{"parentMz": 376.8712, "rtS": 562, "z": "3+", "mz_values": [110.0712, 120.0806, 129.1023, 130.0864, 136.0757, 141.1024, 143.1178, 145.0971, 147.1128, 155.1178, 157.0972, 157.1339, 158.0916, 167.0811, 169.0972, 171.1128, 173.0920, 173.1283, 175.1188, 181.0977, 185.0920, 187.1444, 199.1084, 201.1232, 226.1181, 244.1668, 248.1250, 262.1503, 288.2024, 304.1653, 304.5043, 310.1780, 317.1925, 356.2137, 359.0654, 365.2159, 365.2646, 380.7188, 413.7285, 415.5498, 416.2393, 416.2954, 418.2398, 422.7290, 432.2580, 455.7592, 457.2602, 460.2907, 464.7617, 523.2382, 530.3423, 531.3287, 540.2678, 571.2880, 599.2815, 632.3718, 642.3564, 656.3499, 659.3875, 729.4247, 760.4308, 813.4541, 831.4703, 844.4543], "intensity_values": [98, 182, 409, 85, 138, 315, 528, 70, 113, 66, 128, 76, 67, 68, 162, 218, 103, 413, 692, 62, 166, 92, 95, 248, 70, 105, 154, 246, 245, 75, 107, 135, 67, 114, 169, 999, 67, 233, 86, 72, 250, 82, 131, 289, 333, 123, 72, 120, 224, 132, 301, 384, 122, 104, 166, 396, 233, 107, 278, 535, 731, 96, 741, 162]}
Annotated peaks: 175.1188 -> y1; 432.2580 -> y3; 531.3287 -> y4; 632.3718 -> y5; 729.4247 -> y6; 365.2159 -> y6++; 844.4543 -> y7; 422.7290 -> y7++; 158.0916 -> y1-NH3; 356.2137 -> y6-H2O++; 413.7285 -> y7-H2O++
Best candidate: GGGIDPTVKER
How sure: 0.99
Modifications: none | Calculated mass: 1127.5935 Da | Precursor mass error: -1.5 ppm | Matched intensity: 30% | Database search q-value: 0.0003 | Protein match: Gem-associated protein 5 (GEMIN5, Q8TEQ6) | Position in protein: 274-284 | Measured neutral mass: 1127.592 Da | Order taken from the database: G1-I4, K9-E10

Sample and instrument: This one is from Homo sapiens. Protein cleavage by trypsin. Fragmentation: HCD; instrument: Q Exactive Plus.